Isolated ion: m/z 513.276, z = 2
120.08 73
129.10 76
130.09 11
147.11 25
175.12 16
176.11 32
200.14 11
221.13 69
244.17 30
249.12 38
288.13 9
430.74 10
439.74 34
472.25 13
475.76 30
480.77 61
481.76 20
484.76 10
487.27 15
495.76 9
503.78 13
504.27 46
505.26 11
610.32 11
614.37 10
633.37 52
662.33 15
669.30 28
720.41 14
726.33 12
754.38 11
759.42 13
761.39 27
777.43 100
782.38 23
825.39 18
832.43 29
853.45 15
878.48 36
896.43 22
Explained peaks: 147.11 (y1+ +K) | 633.37 (y5+) | 720.41 (y6+ +S) | 777.43 (y7+ +G) | 878.48 (y8+ +T) | 439.74 (y8++) | 249.12 (b2+ +FT) | 129.10 (y1-H2O+) | 130.09 (y1-NH3+) | 759.42 (y7-H2O+) | 430.74 (y8-H2O++) | 288.13 (b3-H2O+) | 221.13 (a2+) | 504.27 (parent-H2O++) | 487.27 (internal-PFNK) | 120.08 (immonium F)
Shortlist:
* FTGSPFNKK (confidence 99%)
Mods: none | Theoretical neutral mass: 1024.5342 Da | Share of listed intensity explained: 57% | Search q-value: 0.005 | Measured neutral mass: 1024.537 Da | Stretches of unproven order: P5-K8

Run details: Sample conditions: run type: standard; material: synthetic tryptic peptide pool. Which instrument and fragmentation? Orbitrap Fusion ETD and HCD. No biological sample was used; the peptides were synthesised.